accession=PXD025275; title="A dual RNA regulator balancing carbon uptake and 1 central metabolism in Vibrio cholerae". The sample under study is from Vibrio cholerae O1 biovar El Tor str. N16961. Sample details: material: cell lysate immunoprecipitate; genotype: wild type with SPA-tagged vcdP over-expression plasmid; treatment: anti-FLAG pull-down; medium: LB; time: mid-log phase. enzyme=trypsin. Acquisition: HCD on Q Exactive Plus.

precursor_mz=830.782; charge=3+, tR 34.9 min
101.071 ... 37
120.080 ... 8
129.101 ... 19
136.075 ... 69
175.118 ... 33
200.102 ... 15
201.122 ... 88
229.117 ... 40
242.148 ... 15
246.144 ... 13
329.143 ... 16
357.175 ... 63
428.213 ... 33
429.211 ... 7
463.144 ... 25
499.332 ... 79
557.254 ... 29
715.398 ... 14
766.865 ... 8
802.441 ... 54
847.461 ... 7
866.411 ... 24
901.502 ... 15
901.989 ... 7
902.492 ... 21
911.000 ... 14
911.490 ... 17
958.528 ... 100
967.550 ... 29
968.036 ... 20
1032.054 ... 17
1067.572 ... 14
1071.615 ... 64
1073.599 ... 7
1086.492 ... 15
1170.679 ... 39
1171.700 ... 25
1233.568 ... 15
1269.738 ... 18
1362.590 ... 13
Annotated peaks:
175.118 y(1) +R
499.332 y(4) +PVK
715.398 y(6) +TD
802.441 y(7) +S
901.502 y(8) +V
958.528 y(9) +G
1071.615 y(10) +L
1170.679 y(11) +V
1269.738 y(12) +V
911.000 y(17)²⁺
967.550 y(18)²⁺ +L
1032.054 y(19)²⁺ +E
1067.572 y(20)²⁺ +A
229.117 b(2) +DI
357.175 b(3) +Q
428.213 b(4) +A
557.254 b(5) +E
901.989 y(17)-H2O²⁺
902.492 y(17)-NH3²⁺
201.122 a(2)
200.102 internal QA
242.148 internal IQ
329.143 internal QAE
101.071 immonium Q
Putative peptide: DIQAELQGH(ox)NVVVLGVSTDPVKR
Certainty: 70%